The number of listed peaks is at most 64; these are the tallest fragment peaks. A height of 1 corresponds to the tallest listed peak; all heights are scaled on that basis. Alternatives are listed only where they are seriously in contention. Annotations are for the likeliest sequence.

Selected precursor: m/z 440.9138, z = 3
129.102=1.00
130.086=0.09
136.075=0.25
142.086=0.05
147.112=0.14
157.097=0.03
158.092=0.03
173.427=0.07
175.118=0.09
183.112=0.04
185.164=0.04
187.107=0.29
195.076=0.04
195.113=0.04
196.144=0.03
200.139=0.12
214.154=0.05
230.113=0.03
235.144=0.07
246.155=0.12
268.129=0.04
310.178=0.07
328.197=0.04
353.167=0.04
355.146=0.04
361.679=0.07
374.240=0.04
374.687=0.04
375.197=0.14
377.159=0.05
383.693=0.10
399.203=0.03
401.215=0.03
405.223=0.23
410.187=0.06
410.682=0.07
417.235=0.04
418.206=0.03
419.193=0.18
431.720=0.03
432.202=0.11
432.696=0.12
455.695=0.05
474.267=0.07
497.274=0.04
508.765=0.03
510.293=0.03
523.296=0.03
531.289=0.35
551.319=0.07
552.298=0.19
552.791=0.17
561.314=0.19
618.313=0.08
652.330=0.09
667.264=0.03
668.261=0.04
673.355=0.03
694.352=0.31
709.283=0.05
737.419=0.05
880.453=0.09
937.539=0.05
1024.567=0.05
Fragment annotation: 175.118 -> y1+, 246.155 -> y2+, 375.197 -> y3+, 474.267 -> y4+, 531.289 -> y5+, 694.352 -> y6+, 880.453 -> y7+, 497.274 -> y8++, 417.235 -> y10+++, 200.139 -> b2+, 328.197 -> b3+, 158.092 -> y1-NH3+, 431.720 -> y7-H2O++, 552.298 -> y9-H2O++, 552.791 -> y9-NH3++, 183.112 -> b2-NH3+, 136.075 -> imm. Y
Proposed peptide: AKQIK(cm)YGVEAR
Assignment confidence: 0.75
Competing matches: something unlisted [0.25]

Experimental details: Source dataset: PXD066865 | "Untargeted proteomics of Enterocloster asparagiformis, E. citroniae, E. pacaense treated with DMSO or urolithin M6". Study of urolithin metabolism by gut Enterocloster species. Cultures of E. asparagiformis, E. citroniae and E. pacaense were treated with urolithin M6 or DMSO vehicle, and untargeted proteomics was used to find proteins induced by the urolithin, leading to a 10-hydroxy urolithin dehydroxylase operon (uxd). Anaerobic cultures treated 4 h with 50 µM urolithin M6 or DMSO; cells pelleted, PBS-washed, sonicated in Tris/NaCl lysis buffer with protease inhibitors; soluble proteins analysed by untargeted LC-MS/MS on an Orbitrap Fusion. Sample conditions: material: cell lysate; treatment: vehicle (DMSO); time: 4 h. The enzyme used for digestion was trypsin. MS instrument: Orbitrap Fusion.